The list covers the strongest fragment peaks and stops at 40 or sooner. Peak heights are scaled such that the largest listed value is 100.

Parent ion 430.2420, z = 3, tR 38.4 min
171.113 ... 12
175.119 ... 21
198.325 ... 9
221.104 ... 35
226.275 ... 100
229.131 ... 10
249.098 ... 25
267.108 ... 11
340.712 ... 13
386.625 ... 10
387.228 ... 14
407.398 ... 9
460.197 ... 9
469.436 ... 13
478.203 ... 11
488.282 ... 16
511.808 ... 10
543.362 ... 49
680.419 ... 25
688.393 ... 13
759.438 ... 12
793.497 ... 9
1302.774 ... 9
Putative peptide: EHASAIHLALAR - 90%
Elemental formula: C56H93N19O16
Precursor mass error: -0.5 ppm
Share of listed intensity explained: 44%
Cleavages seen: 6 of 11
Neutral mass: 1287.704 Da
Peaks accounted for:
| m/z | ion |
|---|---|
| 175.119 | y_1+ |
| 543.362 | y_5+ |
| 680.419 | y_6+ |
| 340.712 | y_6++ |
| 793.497 | y_7+ |
| 511.808 | y_10++ |
| 387.228 | y_11+++ |
| 267.108 | b_2+ |
| 229.131 | y_2-NH3+ |
| 249.098 | b_2-H2O+ |
| 478.203 | b_5-H2O+ |

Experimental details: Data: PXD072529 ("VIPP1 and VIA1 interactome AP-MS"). The study's record names Synechocystis sp. PCC 6803 and Chlamydomonas reinhardtii. The sample: extract: co-immunoprecipitation eluate, in-gel trypsin digest. Digestion enzyme: trypsin. Fragmentation method: HCD.